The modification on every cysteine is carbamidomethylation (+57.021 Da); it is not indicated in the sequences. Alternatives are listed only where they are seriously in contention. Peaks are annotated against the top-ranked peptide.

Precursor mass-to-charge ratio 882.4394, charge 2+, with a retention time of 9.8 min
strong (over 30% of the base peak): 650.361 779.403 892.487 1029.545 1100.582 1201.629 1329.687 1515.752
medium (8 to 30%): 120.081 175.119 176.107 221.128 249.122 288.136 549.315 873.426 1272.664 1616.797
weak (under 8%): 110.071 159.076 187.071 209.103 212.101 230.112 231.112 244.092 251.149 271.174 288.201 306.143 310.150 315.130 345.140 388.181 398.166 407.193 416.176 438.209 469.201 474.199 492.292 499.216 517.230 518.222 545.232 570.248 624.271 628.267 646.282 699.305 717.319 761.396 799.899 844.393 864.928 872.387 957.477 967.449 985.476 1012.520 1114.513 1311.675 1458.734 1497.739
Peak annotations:
* 175.12 = y1 +R
* 288.20 = y2 +I
* 492.29 = y4 +GF
* 549.32 = y5 +G
* 650.36 = y6 +T
* 779.40 = y7 +E
* 892.49 = y8 +L
* 1029.55 = y9 +H
* 1100.58 = y10 +A
* 1201.63 = y11 +T
* 1272.66 = y12 +A
* 1329.69 = y13 +G
* 1458.73 = y14 +E
* 1515.75 = y15 +G
* 1616.80 = y16 +T
* 249.12 = b2 +FT
* 306.14 = b3 +G
* 872.39 = b9
* 985.48 = b10 +L
* 1114.51 = b11 +E
* 271.17 = y2-NH3
* 761.40 = y7-H2O
* 1012.52 = y9-NH3
* 1311.68 = y13-H2O
* 1497.74 = y15-H2O
* 799.90 = y16-H2O 2+
* 231.11 = b2-H2O
* 288.14 = b3-H2O
* 474.20 = b5-H2O
* 545.23 = b6-H2O
* 646.28 = b7-H2O
* 717.32 = b8-H2O
* 221.13 = a2
* 844.39 = a9
* 957.48 = a10
* 873.43 = prec-H2O 2+
* 159.08 = internal TG
* 187.07 = internal GE
* 209.10 = internal AH
* 212.10 = internal GAT-H2O
* 230.11 = internal GAT
* 244.09 = internal GEG
* 251.15 = internal HL
* 310.15 = internal TAH
* 315.13 = internal GEGA
* 345.14 = internal TGEG
* 110.07 = Imm-H
* 120.08 = Imm-F
Matches:
1. FTGEGATAHLETGGFIR | secure, 99%
Matched intensity: 92% | Backbone bonds with an ion: 15 of 16 | Observed mass: 1762.864 Da

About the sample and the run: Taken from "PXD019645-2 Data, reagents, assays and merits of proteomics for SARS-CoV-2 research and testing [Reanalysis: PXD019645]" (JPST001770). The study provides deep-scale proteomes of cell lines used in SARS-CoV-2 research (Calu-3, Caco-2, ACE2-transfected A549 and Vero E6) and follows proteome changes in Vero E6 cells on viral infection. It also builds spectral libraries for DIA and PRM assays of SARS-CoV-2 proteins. Proteins were cut into peptides with trypsin. Note that the instrument was Orbitrap Fusion Lumos.